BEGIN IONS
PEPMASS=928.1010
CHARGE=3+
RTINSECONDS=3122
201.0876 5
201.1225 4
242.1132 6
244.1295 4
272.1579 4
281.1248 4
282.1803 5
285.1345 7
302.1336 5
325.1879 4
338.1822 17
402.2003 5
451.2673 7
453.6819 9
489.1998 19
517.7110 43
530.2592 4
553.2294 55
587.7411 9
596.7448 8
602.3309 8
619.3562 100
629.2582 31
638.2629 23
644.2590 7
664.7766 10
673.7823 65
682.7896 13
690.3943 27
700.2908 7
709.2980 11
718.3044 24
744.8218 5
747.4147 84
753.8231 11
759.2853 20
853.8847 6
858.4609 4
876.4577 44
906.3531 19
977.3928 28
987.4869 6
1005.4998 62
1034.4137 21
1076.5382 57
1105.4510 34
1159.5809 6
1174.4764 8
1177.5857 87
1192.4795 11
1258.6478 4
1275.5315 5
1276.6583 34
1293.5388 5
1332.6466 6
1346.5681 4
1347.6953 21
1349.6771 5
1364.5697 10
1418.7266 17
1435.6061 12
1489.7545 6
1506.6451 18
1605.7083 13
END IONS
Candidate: HFC[Carbamidomethyl]AGADFAGASTAAAVTAEEGAPALYR
ID confidence: 0.99
Mass error: -0.2 ppm | From protein: Short chain 3-hydroxyacyl-CoA dehydrogenase / enoyl-CoA hydratase (FRAAL5547, Q0RED0) | Observed mass: 2781.281 Da
Fragment annotation: {"338.1822": "y2", "451.2673": "y3", "619.3562": "y5", "690.3943": "y6", "747.4147": "y7", "876.4577": "y8", "1005.4998": "y9", "1076.5382": "y10", "1177.5857": "y11", "1276.6583": "y12", "1347.6953": "y13", "1418.7266": "y14", "1489.7545": "y15", "285.1345": "b2", "644.2590": "b6", "759.2853": "b7", "906.3531": "b8", "453.6819": "b8++", "977.3928": "b9", "489.1998": "b9++", "1034.4137": "b10", "517.7110": "b10++", "1105.4510": "b11", "553.2294": "b11++", "1192.4795": "b12", "596.7448": "b12++", "1293.5388": "b13", "1364.5697": "b14", "682.7896": "b14++", "1435.6061": "b15", "718.3044": "b15++", "1506.6451": "b16", "753.8231": "b16++", "1605.7083": "b17", "853.8847": "b18++", "602.3309": "y5-NH3", "987.4869": "y9-H2O", "530.2592": "y10-NH3++", "1159.5809": "y11-H2O", "1258.6478": "y12-H2O", "1174.4764": "b12-H2O", "587.7411": "b12-H2O++", "1275.5315": "b13-H2O", "638.2629": "b13-H2O++", "1346.5681": "b14-H2O", "673.7823": "b14-H2O++", "709.2980": "b15-H2O++", "744.8218": "b16-H2O++", "201.0876": "internal AE", "201.1225": "internal VT", "244.1295": "internal TAA", "272.1579": "internal AVT", "282.1803": "internal PAL", "302.1336": "internal TAE"}

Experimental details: Material from Frankia alni ACN14a was analysed. Experimental condition: strain: ACN14a. The enzyme used for digestion was trypsin. Mass spectrometer: Q Exactive.